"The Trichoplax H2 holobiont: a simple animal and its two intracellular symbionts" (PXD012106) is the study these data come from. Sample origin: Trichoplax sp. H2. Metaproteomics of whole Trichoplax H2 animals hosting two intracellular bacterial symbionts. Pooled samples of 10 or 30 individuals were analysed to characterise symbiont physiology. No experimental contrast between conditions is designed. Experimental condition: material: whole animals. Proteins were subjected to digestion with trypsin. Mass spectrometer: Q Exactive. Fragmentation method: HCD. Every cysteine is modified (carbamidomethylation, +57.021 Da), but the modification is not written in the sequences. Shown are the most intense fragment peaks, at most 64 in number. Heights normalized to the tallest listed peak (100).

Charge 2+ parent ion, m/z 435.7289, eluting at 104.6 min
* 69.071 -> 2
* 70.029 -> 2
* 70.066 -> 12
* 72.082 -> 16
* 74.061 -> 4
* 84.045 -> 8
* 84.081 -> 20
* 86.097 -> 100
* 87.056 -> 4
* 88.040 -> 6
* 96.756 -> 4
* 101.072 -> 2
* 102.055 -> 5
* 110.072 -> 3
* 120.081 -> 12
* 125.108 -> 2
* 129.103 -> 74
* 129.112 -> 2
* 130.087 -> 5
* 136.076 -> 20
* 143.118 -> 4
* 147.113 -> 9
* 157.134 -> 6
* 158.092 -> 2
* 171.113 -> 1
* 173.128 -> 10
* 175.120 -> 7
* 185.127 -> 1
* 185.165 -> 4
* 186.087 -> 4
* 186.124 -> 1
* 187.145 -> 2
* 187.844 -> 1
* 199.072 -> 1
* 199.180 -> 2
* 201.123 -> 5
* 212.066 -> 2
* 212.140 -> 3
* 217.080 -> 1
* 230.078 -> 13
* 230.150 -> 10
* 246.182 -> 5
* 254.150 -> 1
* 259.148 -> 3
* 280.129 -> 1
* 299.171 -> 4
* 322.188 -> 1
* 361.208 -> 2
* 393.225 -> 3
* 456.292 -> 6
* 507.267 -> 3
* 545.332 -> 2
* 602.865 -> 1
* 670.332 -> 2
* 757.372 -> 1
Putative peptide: LSYNAFR
ID confidence: 0.99
Runners-up: -
Modifications: none
Precursor mass error: +4.2 ppm
Intensity explained: 41%
From protein: Peroxisomal 2,4-dienoyl-CoA reductase [(3E)-enoyl-CoA-producing] (TRIADDRAFT_31628, B3S9I0)
Residues: 120-126
Measured neutral mass: 869.443 Da
Order not fixed by the main ion series: none
Matched peaks: 175.120 is y1, 322.188 is y2, 393.225 is y3, 507.267 is y4, 670.332 is y5, 757.372 is y6, 201.123 is b2, 158.092 is y1-NH3, 173.128 is a2, 86.097 is imm. L/I, 87.056 is imm. N, 120.081 is imm. F, 129.112 is imm. R, 136.076 is imm. Y